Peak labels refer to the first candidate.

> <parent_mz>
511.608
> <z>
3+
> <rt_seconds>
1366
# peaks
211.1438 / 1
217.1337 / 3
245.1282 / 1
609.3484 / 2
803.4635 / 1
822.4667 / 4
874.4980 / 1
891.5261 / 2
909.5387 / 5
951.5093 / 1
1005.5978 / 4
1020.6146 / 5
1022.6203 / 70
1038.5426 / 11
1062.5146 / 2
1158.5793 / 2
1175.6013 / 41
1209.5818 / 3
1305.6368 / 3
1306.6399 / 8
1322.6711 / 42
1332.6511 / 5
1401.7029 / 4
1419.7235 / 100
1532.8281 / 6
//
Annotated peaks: 211.14 -> b2, 217.13 -> internal-PF-28, 245.13 -> internal-PF, 609.35 -> y5, 822.47 -> y7, 951.51 -> y8, 1038.54 -> y9, 1158.58 -> b10, 1175.60 -> y10, 1305.64 -> y11-17, 1322.67 -> y11, 1401.70 -> b12, 1419.72 -> y12
Ranking:
  IPFHSEGRHPRSL - high
Chemical formula: C68H105N23O18; Backbone bonds with an ion: 9 of 12; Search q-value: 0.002; From protein: Protein C1orf43 (C1orf43, Q9BWL3); Neutral mass: 1531.802 Da; Order not fixed by the main ion series: G7-R8, H9-P10, R11-S12

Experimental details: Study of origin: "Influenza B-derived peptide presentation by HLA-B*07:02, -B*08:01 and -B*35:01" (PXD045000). In terms of species, the sample is from Homo sapiens. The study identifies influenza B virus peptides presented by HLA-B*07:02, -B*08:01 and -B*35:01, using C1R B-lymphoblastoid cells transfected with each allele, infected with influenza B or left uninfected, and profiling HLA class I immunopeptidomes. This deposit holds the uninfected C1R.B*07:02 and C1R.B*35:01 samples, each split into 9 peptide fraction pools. Sample conditions: strain: C1R.B*07:02; material: B-lymphoblastoid cells; genotype: transfected with HLA-B*07:02; treatment: uninfected; extract: HLA class I peptides immunopurified with W6/32 antibody; fraction: pool 4. Digestion protocol: none (no protease). Measurements were performed with Q Exactive as the instrument.